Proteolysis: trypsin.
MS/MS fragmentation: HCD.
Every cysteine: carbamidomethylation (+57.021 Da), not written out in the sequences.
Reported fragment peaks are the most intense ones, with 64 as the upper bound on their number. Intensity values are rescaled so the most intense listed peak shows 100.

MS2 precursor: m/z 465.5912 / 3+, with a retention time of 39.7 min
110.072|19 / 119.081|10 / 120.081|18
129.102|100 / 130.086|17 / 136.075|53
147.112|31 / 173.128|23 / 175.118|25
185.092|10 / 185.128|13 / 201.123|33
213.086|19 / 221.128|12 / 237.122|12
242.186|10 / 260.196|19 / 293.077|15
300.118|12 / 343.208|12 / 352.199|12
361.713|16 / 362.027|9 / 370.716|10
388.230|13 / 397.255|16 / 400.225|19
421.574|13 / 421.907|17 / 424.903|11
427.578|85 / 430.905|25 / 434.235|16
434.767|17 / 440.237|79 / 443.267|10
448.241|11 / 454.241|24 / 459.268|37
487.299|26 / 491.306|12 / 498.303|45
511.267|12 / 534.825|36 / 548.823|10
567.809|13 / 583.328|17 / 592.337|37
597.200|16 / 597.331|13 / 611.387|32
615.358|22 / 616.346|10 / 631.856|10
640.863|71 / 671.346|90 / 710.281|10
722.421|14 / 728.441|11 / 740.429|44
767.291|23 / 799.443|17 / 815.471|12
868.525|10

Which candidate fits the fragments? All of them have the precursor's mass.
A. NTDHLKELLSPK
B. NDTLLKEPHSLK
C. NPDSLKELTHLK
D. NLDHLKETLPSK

The answer is C.

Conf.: 99%
Matched peaks:
129.102: y_1-H2O
427.578: y_11(3+)
640.863: y_11(2+)
498.303: y_4
740.429: y_6
592.337: y_10(2+)
534.825: y_9(2+)
611.387: y_5
147.112: y_1
110.072: H immonium
260.196: y_2
434.767: y_7(2+)
583.328: y_10-H2O(2+)
130.086: y_1-NH3
361.713: y_6-H2O(2+)
397.255: y_3
722.421: y_6-H2O
300.118: internal-PDS
491.306: y_8(2+)
352.199: internal-LTH
868.525: y_7
631.856: y_11-H2O(2+)
370.716: y_6(2+)
242.186: y_2-H2O